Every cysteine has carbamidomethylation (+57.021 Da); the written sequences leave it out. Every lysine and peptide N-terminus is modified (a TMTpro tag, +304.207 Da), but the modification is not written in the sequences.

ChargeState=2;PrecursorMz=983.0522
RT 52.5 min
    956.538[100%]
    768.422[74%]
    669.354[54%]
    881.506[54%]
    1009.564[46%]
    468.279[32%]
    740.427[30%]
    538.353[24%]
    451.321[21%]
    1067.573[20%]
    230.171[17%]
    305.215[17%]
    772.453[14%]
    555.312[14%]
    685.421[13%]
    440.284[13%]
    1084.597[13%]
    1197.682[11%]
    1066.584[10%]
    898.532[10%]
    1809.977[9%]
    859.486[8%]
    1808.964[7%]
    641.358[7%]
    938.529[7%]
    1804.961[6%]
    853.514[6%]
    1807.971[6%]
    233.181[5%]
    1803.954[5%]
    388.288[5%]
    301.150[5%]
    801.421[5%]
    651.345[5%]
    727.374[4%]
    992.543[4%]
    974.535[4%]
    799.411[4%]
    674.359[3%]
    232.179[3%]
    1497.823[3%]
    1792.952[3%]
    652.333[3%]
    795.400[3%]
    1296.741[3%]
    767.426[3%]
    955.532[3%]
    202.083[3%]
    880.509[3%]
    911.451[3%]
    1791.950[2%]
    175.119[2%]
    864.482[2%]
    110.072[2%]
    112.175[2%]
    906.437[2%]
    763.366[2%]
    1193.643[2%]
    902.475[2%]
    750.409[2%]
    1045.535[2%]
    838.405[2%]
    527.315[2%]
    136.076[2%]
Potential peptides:
1) YSNVIQPSSFSK, almost certain, 99%
Chemical formula: C77[13C]14H143N17[15N]4O26 | Precursor mass error: +1.7 ppm | Matched intensity: 83% | Source protein: Nucleoporin NUP42 (NUP42, O15504) | Location: 54-65 | Residues whose order the peaks leave open: none
Fragment assignments:
451.321 y1
538.353 y2
685.421 y3
772.453 y4
859.486 y5
956.538 y6
1084.597 y7
1197.682 y8
1296.741 y9
1497.823 y11
468.279 b1
555.312 b2
669.354 b3
768.422 b4
881.506 b5
1009.564 b6
1193.643 b8
938.529 y6-18
1066.584 y7-18
1067.573 y7-17
651.345 b3-18
652.333 b3-17
750.409 b4-18
864.482 b5-17
992.543 b6-17
440.284 a1
527.315 a2
641.358 a3
740.427 a4
853.514 a5
974.535 prec-17^2
202.083 SN internal
301.150 SNV internal
136.076 immonium Y
305.215 whole tag

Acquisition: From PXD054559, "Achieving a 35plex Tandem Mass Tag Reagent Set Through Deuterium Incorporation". The sample derives from Homo sapiens. Recorded for this sample: material: cells. Protease: trypsin. Note that fragmentation was by HCD.